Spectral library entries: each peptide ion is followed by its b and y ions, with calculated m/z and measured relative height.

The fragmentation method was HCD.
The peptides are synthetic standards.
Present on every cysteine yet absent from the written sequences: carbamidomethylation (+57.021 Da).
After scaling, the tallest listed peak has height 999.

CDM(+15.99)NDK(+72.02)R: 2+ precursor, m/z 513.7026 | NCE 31
mz:175.119 int:590 y(1)
mz:375.235 int:999 y(2)
mz:376.174 int:58 y(5)²⁺
mz:433.687 int:29 y(6)²⁺
mz:490.262 int:276 y(3)
mz:604.305 int:414 y(4)
mz:751.340 int:270 y(5)
mz:866.367 int:257 y(6)

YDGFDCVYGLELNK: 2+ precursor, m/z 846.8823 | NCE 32
mz:147.113 int:694 y(1)
mz:261.156 int:394 y(2)
mz:279.098 int:745 b(2)
mz:336.119 int:618 b(3)
mz:374.240 int:293 y(3)
mz:483.187 int:65 b(4)
mz:503.282 int:603 y(4)
mz:548.279 int:121 y(9)²⁺
mz:598.214 int:24 b(5)
mz:616.366 int:143 y(5)
mz:673.388 int:999 y(6)
mz:679.326 int:78 y(11)²⁺
mz:765.351 int:48 y(13)²⁺
mz:836.451 int:738 y(7)
mz:935.520 int:293 y(8)
mz:1095.550 int:273 y(9)
mz:1210.577 int:362 y(10)
mz:1357.646 int:78 y(11)
mz:1414.667 int:81 y(12)
mz:1529.694 int:131 y(13)

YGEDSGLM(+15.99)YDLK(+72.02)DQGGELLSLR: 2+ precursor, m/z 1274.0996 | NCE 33
mz:175.119 int:741 y(1)
mz:375.235 int:650 y(3)
mz:601.403 int:504 y(5)
mz:844.489 int:759 y(8)
mz:972.547 int:942 y(9)
mz:1087.574 int:999 y(10)
mz:1287.690 int:672 y(11)
mz:1400.774 int:675 y(12)
mz:1515.801 int:558 y(13)
mz:1678.865 int:585 y(14)

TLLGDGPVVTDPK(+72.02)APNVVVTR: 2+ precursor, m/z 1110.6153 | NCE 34
mz:175.119 int:250 y(1)
mz:215.139 int:223 b(2)
mz:276.167 int:53 y(2)
mz:328.223 int:43 b(3)
mz:375.235 int:98 y(3)
mz:474.303 int:55 y(4)
mz:753.414 int:43 b(8)
mz:784.468 int:346 y(7)
mz:852.483 int:43 b(9)
mz:855.505 int:174 y(8)
mz:1152.674 int:999 y(10)
mz:1267.700 int:125 y(11)
mz:1368.748 int:161 y(12)
mz:1467.817 int:119 y(13)

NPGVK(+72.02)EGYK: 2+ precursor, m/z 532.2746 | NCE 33
mz:147.113 int:186 y(1)
mz:212.103 int:147 b(2)
mz:269.124 int:58 b(3)
mz:310.176 int:60 y(2)
mz:348.682 int:13 y(5)²⁺
mz:349.179 int:7 b(6)²⁺
mz:367.198 int:230 y(3)
mz:368.193 int:36 b(4)
mz:398.216 int:15 y(6)²⁺
mz:426.727 int:12 y(7)²⁺
mz:475.253 int:999 y(8)²⁺
mz:496.240 int:288 y(4)
mz:568.309 int:7 b(5)
mz:696.356 int:536 y(5)
mz:697.352 int:185 b(6)
mz:754.373 int:8 b(7)
mz:795.425 int:271 y(6)
mz:852.446 int:520 y(7)
mz:917.436 int:5 b(8)
mz:949.499 int:76 y(8)

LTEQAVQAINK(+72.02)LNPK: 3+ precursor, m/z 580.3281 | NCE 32
mz:147.113 int:359 y(1)
mz:215.139 int:293 b(2)
mz:236.150 int:26 y(4)²⁺
mz:244.166 int:540 y(2)
mz:336.208 int:34 y(5)²⁺
mz:358.208 int:427 y(3)
mz:393.229 int:125 y(6)²⁺
mz:449.771 int:20 y(7)²⁺
mz:471.293 int:346 y(4)
mz:472.240 int:293 b(4)
mz:543.277 int:507 b(5)
mz:634.846 int:65 b(11)²⁺
mz:642.346 int:354 b(6)
mz:671.409 int:226 y(5)
mz:691.388 int:76 b(12)²⁺
mz:698.401 int:70 y(12)²⁺
mz:770.404 int:163 b(7)
mz:785.452 int:999 y(6)
mz:796.936 int:7 b(14)²⁺
mz:813.446 int:138 y(14)²⁺
mz:841.441 int:195 b(8)
mz:898.536 int:240 y(7)
mz:954.525 int:17 b(9)
mz:969.573 int:223 y(8)
mz:1068.568 int:4 b(10)
mz:1097.631 int:68 y(9)
mz:1196.700 int:3 y(10)

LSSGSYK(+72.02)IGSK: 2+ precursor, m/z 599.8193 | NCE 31
mz:147.113 int:999 y(1)
mz:201.123 int:943 b(2)
mz:234.145 int:232 y(2)
mz:288.155 int:23 b(3)
mz:291.166 int:486 y(3)
mz:345.177 int:76 b(4)
mz:384.219 int:230 y(6)²⁺
mz:404.250 int:208 y(4)
mz:456.245 int:110 y(8)²⁺
mz:526.767 int:127 b(10)²⁺
mz:595.272 int:87 b(6)
mz:604.366 int:99 y(5)
mz:767.430 int:274 y(6)
mz:795.388 int:77 b(7)
mz:854.462 int:91 y(7)
mz:911.483 int:230 y(8)
mz:998.515 int:781 y(9)
mz:1085.547 int:482 y(10)

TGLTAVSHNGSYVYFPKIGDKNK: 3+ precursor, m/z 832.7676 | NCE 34
mz:147.113 int:76 y(1)
mz:261.156 int:21 y(2)
mz:272.160 int:86 b(3)
mz:373.208 int:41 b(4)
mz:444.245 int:26 b(5)
mz:504.278 int:599 y(4)
mz:543.314 int:18 b(6)
mz:674.383 int:999 y(6)
mz:725.852 int:26 b(14)²⁺
mz:767.405 int:92 b(8)
mz:911.960 int:52 b(17)²⁺
mz:1046.599 int:806 y(9)
mz:1450.696 int:83 b(14)
mz:1729.891 int:65 y(15)